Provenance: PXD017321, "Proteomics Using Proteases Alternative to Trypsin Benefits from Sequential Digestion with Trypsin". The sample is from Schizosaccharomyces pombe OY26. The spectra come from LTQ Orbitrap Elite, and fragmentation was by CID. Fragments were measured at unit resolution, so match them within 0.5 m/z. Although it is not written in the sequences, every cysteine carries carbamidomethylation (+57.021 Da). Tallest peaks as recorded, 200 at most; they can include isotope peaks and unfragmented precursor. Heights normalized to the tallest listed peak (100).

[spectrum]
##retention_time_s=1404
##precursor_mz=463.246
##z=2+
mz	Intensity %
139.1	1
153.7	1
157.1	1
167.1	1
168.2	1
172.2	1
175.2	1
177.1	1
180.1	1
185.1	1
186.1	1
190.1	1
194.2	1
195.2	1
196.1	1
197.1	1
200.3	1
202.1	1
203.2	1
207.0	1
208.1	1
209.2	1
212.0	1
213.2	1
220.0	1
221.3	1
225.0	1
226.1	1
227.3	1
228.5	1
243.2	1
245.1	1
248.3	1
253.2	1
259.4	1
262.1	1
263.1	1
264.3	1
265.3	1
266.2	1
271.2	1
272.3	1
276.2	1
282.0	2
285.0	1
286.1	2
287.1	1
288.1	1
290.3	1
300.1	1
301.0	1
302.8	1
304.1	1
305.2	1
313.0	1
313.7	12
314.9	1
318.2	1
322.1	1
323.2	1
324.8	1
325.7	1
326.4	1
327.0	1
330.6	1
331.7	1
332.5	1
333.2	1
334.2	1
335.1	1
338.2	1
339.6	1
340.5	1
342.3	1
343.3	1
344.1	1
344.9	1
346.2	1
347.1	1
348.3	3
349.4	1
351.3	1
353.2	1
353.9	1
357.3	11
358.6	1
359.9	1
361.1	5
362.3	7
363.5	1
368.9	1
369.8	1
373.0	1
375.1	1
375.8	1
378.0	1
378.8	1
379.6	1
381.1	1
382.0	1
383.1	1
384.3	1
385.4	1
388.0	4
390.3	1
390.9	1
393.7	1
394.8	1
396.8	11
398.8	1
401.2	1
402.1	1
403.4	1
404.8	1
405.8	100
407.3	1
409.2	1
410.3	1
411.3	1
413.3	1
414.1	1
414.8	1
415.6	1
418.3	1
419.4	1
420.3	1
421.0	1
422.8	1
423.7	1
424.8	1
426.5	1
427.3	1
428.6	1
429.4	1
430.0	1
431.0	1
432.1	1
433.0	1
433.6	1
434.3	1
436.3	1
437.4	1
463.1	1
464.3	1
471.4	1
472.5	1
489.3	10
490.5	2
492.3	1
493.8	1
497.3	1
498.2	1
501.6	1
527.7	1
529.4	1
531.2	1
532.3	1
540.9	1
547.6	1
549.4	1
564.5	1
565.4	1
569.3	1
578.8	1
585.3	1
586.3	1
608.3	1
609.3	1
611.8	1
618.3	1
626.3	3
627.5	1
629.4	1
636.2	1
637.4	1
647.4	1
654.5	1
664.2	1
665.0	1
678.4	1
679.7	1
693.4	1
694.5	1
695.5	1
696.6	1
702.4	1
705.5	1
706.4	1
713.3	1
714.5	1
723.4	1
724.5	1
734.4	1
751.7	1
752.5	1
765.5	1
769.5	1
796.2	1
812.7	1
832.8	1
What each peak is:
* 313.7 = y5++
* 348.3 = y6-H2O++
* 357.3 = y6++
* 361.1 = y3+
* 396.8 = y7-H2O++
* 405.8 = y7++
* 489.3 = y4+
* 490.5 = y4+ iso1
* 626.3 = y5+
Match: DPSHKVSR
Confidence: near certain, 99%
PTMs: none
Chemical formula: C38H64N14O13
Bond coverage: 5 of 7
Source protein: Peroxiredoxin tpx1 (tpx1, O74887)
Protein's organism: Schizosaccharomyces pombe